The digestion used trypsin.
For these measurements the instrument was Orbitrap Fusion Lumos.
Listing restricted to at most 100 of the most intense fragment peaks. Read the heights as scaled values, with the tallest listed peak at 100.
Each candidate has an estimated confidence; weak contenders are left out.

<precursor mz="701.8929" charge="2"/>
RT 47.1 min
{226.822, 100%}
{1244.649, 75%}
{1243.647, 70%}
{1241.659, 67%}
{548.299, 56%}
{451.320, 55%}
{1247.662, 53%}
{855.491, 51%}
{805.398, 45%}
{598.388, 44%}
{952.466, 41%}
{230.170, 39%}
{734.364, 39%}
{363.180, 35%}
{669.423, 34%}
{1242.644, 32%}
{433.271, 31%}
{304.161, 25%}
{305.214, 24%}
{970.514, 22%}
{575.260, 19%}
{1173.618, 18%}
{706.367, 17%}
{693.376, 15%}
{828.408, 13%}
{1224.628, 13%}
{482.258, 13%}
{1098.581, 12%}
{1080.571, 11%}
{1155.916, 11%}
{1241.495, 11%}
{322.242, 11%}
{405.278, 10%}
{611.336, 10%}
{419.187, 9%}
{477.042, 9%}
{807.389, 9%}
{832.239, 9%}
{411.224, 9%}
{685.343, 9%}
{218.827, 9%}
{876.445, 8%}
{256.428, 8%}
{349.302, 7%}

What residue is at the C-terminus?
Lysine (K)

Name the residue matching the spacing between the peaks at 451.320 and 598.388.
With a residue mass of 147.068, phenylalanine (F) matches the gap of 147.068.

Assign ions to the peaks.
y1+ +K[TMTpro] (451.320) | y2+ +F (598.388) | y3+ +A (669.423) | y5+ +GE (855.491) | y6+ +D (970.514) | b1+ +[TMTpro]-Q (433.271) | b2+ +D (548.299) | b4+ +GE (734.364) | b5+ +A (805.398) | b6+ +F (952.466) | a1+ (405.278) | a4+ (706.367) | precursor-NH3++ (693.376) | cleaved tag (305.214)

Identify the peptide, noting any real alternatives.
[TMTpro]-QDGEAFK[TMTpro]
Confidence: very strong, 98%
Could also be: none

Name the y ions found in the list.
y1, y2, y3, y5 and y6.

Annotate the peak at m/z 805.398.
Ion b5+ is the peak at m/z 805.398: the first 5 residues (QDGEA), charge 1+.